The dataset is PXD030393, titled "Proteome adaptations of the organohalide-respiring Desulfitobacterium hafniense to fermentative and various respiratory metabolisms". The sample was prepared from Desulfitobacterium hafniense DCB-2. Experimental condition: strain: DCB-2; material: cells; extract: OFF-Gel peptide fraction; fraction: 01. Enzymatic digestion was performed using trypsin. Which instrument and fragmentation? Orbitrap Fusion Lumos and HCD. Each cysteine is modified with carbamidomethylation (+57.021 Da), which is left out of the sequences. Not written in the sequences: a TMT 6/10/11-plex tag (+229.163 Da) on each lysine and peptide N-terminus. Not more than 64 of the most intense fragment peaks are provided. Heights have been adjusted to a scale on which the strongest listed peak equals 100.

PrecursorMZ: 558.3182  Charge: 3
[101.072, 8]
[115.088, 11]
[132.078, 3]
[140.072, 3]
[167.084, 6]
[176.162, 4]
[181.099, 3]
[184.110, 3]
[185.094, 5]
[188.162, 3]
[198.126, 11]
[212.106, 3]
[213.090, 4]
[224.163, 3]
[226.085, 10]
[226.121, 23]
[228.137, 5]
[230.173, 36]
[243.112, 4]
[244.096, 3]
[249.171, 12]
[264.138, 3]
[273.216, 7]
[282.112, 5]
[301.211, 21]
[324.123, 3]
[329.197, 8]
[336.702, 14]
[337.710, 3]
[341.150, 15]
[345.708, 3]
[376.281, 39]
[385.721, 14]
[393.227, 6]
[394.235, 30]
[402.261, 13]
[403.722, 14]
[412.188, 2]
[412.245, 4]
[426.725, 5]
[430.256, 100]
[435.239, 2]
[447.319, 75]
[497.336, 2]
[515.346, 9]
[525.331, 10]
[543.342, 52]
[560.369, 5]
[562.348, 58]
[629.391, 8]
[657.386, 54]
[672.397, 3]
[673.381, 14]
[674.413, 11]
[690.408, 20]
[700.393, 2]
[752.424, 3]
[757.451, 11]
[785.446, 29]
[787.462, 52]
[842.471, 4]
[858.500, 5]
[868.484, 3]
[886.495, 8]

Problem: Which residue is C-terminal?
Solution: Lysine, written K.

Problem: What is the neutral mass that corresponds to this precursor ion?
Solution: The calculation (m/z − 1.00728) × 3 returns 1671.933 Da.

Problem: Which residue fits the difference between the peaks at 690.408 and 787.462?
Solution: The gap equals 97.054 and corresponds to proline (P), which has a residue mass of 97.053.

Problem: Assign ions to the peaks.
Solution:
430.256  b2
447.319  y2
562.348  y3
657.386  b4
543.342  b3
787.462  y5
376.281  y1
230.173  tag ion
394.235  y5^2
785.446  b5
226.121  PQ internal
301.211  b1
690.408  y4
341.150  PQD internal
673.381  y4-NH3
385.721  y5-NH3^2
336.702  y4-H2O^2
402.261  a2
198.126  PQ-CO internal
757.451  a5
525.331  b3-H2O
515.346  a3
886.495  b6
629.391  a4
101.072  immonium Q
273.216  a1
228.137  LN internal
858.500  a6
412.245  b2-H2O
243.112  NQ internal
868.484  b6-H2O
244.096  QD internal
224.163  y2^2
672.397  y4-H2O
345.708  y4^2
412.188  PQDA internal

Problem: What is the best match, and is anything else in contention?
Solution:
- AELNQTPQDAK (prob. 0.99)

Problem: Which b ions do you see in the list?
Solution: b1, b2, b3, b4, b5 and b6.

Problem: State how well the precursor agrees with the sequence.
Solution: Using the theoretical m/z of 558.3139, one obtains an error of +7.8 ppm.

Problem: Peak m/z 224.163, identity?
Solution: The peak at m/z 224.163 belongs to y2^2, i.e. the last 2 residues (AK), charge 2+.

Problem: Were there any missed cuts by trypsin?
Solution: No site was missed.